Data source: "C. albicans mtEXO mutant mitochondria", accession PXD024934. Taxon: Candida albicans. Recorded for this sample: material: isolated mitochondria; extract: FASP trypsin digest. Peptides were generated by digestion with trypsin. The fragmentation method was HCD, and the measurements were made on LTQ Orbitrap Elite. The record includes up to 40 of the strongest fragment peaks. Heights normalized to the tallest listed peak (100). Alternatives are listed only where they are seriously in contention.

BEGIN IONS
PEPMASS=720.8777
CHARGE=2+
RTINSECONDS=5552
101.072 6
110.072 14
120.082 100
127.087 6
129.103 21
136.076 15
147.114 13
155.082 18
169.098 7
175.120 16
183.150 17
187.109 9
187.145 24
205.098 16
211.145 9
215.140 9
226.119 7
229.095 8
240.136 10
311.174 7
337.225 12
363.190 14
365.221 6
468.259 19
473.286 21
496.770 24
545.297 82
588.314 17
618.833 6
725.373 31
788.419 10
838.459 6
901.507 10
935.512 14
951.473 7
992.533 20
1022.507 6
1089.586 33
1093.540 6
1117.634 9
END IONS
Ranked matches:
1) FGFPGPIHDLANR	very strong, 99%
Molecular formula: C67H97N19O17; Calculated mass: 1439.7310 Da; Intensity explained: 72%; Backbone bonds with an ion: 9 of 12; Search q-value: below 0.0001; Source protein: Endonuclease (CAALFM_C500280CA, Q5A4X9); Position in protein: 62-74
Fragment ions:
175.12 y1
473.29 y4
588.31 y5
725.37 y6
363.19 y6 2+
838.46 y7
935.51 y8
468.26 y8 2+
992.53 y9
496.77 y9 2+
1089.59 y10
545.30 y10 2+
618.83 y11 2+
205.10 b2
127.09 int(PG-CO)
155.08 int(PG)
183.15 int(PI-CO)
211.15 int(PI)
365.22 int(PGPI)
110.07 imm. H
120.08 imm. F